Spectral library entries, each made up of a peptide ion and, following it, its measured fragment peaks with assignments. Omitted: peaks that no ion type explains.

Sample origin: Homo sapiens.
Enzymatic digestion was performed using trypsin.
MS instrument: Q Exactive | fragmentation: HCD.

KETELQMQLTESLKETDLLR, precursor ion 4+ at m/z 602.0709
  101.071,69% Imm-Q
  102.055,15% Imm-E
  104.053,100% Imm-M
  175.118,45% y1
  197.128,26% internal LT-H2O
  203.102,16% internal ET-CO
  214.154,14% internal LQ-CO
  215.138,14% internal LT
  231.096,36% internal ET
  240.133,18% b2-H2O
  242.148,22% internal LQ
  258.143,21% b2
  260.105,38% internal QM
  288.202,19% y2
  300.117,16% internal TES-H2O
  318.129,18% internal TES
  359.190,8% b3
  371.227,9% internal LKE
  401.285,52% y3
  437.749,14% y7++
  470.223,14% b4-H2O
  488.232,53% b4
  516.310,17% y4
  537.808,29% y9++
  583.307,20% b5-H2O
  593.329,15% y10-H2O++
  593.823,13% y10-NH3++
  617.358,37% y5
  652.853,56% y11++
  700.385,11% y12-H2O++
  709.394,52% y12++
  711.361,12% b6-H2O
  712.355,19% b6-NH3
  729.375,54% b6
  746.400,88% y6
  764.412,13% y13-H2O++
  764.913,46% y13-NH3++
  773.427,13% y13++
  838.943,15% y14++
  860.416,16% b7
  874.494,69% y7
  987.571,19% y8
  1074.612,35% y9
  1203.658,20% y10
  1304.692,22% y11
  1417.766,10% y12
Reliability: 99%

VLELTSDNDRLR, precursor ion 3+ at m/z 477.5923
  102.055,30% Imm-E
  158.092,12% y1-NH3
  175.120,56% y1
  185.165,100% a2
  213.160,39% b2
  288.202,21% y2
  337.191,36% y5++
  444.306,16% y3
  488.745,32% y8++
  545.286,37% y9++
  600.802,20% y10-H2O++
  609.807,50% y10++
  666.350,29% y11++
  858.402,15% y7-NH3
  959.452,14% y8-NH3
Reliability: 99%